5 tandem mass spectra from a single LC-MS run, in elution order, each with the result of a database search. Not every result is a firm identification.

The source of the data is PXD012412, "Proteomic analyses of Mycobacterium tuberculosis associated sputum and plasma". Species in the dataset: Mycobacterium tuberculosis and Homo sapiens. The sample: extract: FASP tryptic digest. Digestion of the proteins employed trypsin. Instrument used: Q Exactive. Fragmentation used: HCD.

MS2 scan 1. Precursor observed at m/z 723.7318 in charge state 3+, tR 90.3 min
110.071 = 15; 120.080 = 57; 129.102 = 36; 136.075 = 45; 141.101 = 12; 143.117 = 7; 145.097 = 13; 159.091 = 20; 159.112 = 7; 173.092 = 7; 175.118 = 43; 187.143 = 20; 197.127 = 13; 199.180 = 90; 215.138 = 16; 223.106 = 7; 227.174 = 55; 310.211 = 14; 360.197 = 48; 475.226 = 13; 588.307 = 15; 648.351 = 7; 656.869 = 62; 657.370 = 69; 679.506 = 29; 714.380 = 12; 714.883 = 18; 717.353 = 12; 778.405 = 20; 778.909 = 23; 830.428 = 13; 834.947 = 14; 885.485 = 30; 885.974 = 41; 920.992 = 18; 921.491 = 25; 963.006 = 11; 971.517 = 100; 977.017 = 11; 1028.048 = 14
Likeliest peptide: ILTATIEN(+0.98)NRVILEIDNAR (prob. 90%)
Calculated mass: 2168.1801 Da
Source protein: Keratin, type I cytoskeletal 13 (KRT13, P13646)
Measured neutral mass: 2168.174 Da
Order not shown by the fragments: T5-I6, R10-I12, N17-A18
Peak assignments: 145.097 is internal TA-CO; 173.092 is internal TA; 175.118 is y1; 187.143 is internal LT-CO; 197.127 is internal LT-H2O; 199.180 is a2; 215.138 is internal LT; 227.174 is b2; 310.211 is b3-H2O; 360.197 is y3; 475.226 is y4; 588.307 is y5; 648.351 is y11-NH3++; 656.869 is y11++; 657.370 is y11++ isotope; 714.380 is y12++; 714.883 is y12++ isotope; 717.353 is y6; 778.909 is y13++; 830.428 is y7; 885.974 is y15++; 921.491 is y16++; 963.006 is y17-H2O++; 971.517 is b9

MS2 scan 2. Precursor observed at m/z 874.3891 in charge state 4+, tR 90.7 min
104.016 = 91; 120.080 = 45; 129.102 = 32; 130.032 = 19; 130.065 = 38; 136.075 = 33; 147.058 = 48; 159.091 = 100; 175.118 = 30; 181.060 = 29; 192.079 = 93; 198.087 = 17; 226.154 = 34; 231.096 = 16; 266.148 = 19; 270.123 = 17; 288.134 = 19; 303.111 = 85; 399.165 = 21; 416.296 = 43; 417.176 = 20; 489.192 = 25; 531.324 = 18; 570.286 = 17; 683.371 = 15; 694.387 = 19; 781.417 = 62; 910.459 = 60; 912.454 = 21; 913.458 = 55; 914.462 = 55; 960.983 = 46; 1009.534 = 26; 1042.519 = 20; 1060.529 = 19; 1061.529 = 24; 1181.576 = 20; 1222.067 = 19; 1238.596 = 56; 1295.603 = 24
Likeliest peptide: C(+71.04)QWTEWFDEDYPKSEQLGGDVESYDKIR (prob. 75%)
Measured neutral mass: 3493.527 Da
Peak assignments: 120.080 is imm(F); 136.075 is imm(Y); 147.058 is a1; 159.091 is imm(W); 175.118 is y1; 226.154 is internal PK; 231.096 is internal TE; 270.123 is internal WT-H2O; 288.134 is internal WT; 303.111 is b2; 399.165 is internal WTE-H2O; 416.296 is y3; 417.176 is internal WTE; 489.192 is b3; 531.324 is y4; 570.286 is internal PKSEQ; 683.371 is internal PKSEQL; 694.387 is y5; 781.417 is y6; 910.459 is y7; 912.454 is y16++; 960.983 is y17++; 1009.534 is y8; 1042.519 is y18++; 1181.576 is y10; 1222.067 is y21++; 1238.596 is y11; 1295.603 is y22++

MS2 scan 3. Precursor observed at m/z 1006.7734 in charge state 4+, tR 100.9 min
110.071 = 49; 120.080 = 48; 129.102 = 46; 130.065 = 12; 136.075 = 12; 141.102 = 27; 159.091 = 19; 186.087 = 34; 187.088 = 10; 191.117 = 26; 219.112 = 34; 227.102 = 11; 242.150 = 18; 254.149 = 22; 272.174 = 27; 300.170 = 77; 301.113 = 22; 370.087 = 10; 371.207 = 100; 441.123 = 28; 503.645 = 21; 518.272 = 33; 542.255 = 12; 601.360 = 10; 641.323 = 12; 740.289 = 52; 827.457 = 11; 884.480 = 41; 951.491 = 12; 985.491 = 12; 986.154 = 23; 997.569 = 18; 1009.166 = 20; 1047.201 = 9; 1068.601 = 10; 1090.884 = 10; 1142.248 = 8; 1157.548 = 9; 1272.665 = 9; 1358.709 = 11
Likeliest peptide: NADLQVLKPEPELVYEDLRGSVTFHCALGPEVANVAK with an M+2 precursor (prob. 90%)
Calculated mass: 4021.0619 Da
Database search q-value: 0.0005
Source protein: Polymeric immunoglobulin receptor (PIGR, P01833)
Measured neutral mass: 4023.064 Da (M+2 peak)
Order not shown by the fragments: N1-A2, L4-Q5, L7-C26, P30-E31, V32-K37
Peak assignments: 110.071 is imm(H); 120.080 is imm(F); 129.102 is y1-H2O; 136.075 is imm(Y); 186.087 is b2; 187.088 is b2 isotope; 242.150 is internal ALG; 301.113 is b3; 542.255 is b5; 601.360 is y6; 641.323 is b6; 827.457 is y8; 884.480 is y9; 985.491 is b26+++; 997.569 is y10; 1009.166 is b27+++; 1068.601 is y11

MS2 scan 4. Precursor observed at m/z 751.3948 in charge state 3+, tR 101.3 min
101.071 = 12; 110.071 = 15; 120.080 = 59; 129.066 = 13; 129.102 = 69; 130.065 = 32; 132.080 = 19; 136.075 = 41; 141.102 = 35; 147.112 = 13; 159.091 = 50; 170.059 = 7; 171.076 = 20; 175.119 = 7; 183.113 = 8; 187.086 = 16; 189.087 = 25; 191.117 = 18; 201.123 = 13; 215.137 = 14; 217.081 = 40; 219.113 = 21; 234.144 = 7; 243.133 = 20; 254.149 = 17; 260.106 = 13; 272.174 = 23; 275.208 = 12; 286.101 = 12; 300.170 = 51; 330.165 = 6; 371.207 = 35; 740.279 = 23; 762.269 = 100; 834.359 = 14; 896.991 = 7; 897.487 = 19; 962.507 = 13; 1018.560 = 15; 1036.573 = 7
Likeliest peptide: TDLEMQ(+0.98)IEGLKEELAYLKK (prob. 55%); else TDLEMQIEGLKEELAYLKK with an M+1 precursor (prob. 10%)
Either deamidation, or the instrument picked a heavier isotope.
Measured neutral mass: 2251.163 Da
Peak assignments for the leading candidate: 129.102 is y1-H2O; 136.075 is imm(Y); 147.112 is y1; 189.087 is a2; 217.081 is b2; 275.208 is y2; 330.165 is b3; 897.487 is y15++; 1018.560 is y17++

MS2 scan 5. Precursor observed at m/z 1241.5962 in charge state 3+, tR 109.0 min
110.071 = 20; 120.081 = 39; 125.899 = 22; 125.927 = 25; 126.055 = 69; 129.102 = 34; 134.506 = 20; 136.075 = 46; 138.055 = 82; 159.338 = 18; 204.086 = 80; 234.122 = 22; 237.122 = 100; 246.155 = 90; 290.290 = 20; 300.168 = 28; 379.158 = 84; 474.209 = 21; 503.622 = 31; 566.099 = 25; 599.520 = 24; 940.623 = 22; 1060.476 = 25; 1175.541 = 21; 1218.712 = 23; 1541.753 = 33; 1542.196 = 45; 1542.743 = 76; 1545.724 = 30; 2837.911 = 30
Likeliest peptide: TYNFLPEFLVSTQKTYGADLASVDFQHASEDAR with an M+2 precursor (prob. 60%)
Measured neutral mass: 3721.767 Da (M+2 peak)
Peak assignments: 110.071 is imm(H); 120.081 is imm(F); 136.075 is imm(Y); 237.122 is a2; 246.155 is y2; 379.158 is b3; 1060.476 is y9; 1545.724 is y14